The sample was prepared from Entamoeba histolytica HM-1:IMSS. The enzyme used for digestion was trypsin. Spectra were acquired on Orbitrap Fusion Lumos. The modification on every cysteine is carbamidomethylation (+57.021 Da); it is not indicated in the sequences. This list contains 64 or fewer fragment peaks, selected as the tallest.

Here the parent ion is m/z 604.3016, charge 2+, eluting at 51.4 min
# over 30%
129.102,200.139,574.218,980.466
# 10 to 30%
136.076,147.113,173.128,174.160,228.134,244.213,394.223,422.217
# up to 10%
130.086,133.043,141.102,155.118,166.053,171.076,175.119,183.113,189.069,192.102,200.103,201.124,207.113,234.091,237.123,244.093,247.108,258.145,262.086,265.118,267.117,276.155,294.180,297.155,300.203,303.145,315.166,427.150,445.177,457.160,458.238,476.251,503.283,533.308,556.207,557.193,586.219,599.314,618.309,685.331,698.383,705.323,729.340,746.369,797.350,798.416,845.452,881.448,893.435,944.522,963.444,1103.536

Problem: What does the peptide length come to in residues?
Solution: Its length is 10 residues.

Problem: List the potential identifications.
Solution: NISFQDNLEK
Probability correct: 0.99

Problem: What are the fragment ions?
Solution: 129.10 (y1-H2O); 130.09 (y1-NH3); 147.11 (y1); 200.14 (a2); 228.13 (b2); 258.15 (y2-H2O); 276.16 (y2); 297.16 (b3-H2O); 315.17 (b3); 476.25 (int ISFQ); 503.28 (y4); 618.31 (y5); 705.32 (b6); 729.34 (y6-NH3); 746.37 (y6); 893.44 (y7); 963.44 (y8-NH3); 980.47 (y8)